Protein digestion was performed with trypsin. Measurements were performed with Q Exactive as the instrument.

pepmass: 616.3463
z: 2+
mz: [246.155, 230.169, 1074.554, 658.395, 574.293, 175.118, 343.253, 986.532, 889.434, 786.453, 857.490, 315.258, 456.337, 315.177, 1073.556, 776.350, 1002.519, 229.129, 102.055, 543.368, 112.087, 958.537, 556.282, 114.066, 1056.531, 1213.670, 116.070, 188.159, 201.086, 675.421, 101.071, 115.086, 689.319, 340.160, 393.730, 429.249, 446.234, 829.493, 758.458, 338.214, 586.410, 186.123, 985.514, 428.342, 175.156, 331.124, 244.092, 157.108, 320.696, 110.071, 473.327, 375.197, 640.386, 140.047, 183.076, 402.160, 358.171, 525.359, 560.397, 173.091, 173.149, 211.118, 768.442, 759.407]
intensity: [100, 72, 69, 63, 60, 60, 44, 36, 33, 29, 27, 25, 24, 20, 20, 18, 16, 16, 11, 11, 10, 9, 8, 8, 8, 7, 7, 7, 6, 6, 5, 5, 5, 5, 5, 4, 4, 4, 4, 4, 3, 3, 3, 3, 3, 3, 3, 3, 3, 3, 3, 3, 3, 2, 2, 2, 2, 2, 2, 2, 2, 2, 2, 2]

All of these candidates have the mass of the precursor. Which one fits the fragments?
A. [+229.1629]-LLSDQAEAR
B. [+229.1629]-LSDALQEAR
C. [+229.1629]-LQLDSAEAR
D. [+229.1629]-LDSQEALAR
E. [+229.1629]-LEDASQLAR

(A)

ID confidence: very high
Explained peaks: 246.155 [y2], 230.169 [cleaved tag], 658.395 [b4], 574.293 [y5], 175.118 [y1], 343.253 [b1], 986.532 [b7], 889.434 [y8], 786.453 [b5], 857.490 [b6], 315.258 [a1], 456.337 [b2], 776.350 [y7], 229.129 [y2-17], 102.055 [imm(E)], 543.368 [b3], 112.087 [imm(R-17)], 958.537 [a7], 556.282 [y5-18], 201.086 [int(AE)], 101.071 [imm(Q)], 689.319 [y6], 446.234 [y4], 829.493 [a6], 758.458 [a5], 428.342 [a2], 331.124 [int(SDQ)], 244.092 [int(DQ)], 157.108 [y1-18], 375.197 [y3], 640.386 [b4-18], 183.076 [int(AE-18)], 402.160 [int(SDQA)], 358.171 [y3-17], 525.359 [b3-18], 173.091 [int(AE-28)], 768.442 [b5-18]